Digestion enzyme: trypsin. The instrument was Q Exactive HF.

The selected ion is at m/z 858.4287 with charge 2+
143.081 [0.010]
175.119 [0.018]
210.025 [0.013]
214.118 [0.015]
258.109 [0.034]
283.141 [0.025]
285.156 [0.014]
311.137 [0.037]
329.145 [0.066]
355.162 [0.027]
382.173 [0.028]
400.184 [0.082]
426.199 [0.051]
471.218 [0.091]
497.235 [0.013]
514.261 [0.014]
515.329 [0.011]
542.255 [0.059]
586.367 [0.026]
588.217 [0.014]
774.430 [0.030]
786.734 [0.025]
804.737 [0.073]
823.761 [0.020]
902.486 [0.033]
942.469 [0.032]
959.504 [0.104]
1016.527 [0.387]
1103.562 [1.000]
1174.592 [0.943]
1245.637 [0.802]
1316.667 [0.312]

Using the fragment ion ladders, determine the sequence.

The uncharged mass of the precursor at m/z 858.4287 (2+) is 1714.843 Da.

Start at 19.018 (water plus a proton) and follow the y series from the C-terminus:
y1 175.119: +156.101 = R
y? 515.329: +340.210 = a gap of unknown composition
y? 586.367: +71.038 = A
y? 774.430: +188.063 = a gap (could be G + M, or S + T, in either order)
y? 902.486: +128.056 = Q
y? 959.504: +57.018 = G
y? 1016.527: +57.023 = G
y? 1103.562: +87.035 = S
y? 1174.592: +71.030 = A
y? 1245.637: +71.045 = A
y? 1316.667: +71.030 = A
Difference between MH+ and the last y ion: 399.18 = a gap of unknown composition

b ladder (N-terminus first), start = proton (1.007):
b2 143.081: +142.074 = maybe A + A
b3 214.118: +71.037 = A
b4 329.145: +115.027 = D
b5 400.184: +71.039 = A
b6 471.218: +71.034 = A
b7 542.255: +71.037 = A

The steps fix [142.074 Da]ADAAAASGGQ[188.063 Da]A[340.210 Da]R, where a mass stands for residues that they leave open.

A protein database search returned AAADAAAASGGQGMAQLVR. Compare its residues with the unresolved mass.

AA weighs 142.074, for the gap of 142.074.
GM weighs 188.062, for the gap of 188.063.
QLV weighs 340.211, for the gap of 340.210.
Total: 1714.842 Da calculated, 1714.843 Da from the precursor.

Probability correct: 0.99
Labelled peaks:
b2 143.081
y1 175.119
b3 214.118
internal AAD 258.109
internal AAAA 285.156
b4-H2O 311.137
b4 329.145
b5-H2O 382.173
b5 400.184
b6 471.218
a7 514.261
y4 515.329
b7 542.255
y5 586.367
y7 774.430
y8 902.486
y9 959.504
y10 1016.527
y11 1103.562
y12 1174.592
y13 1245.637
y14 1316.667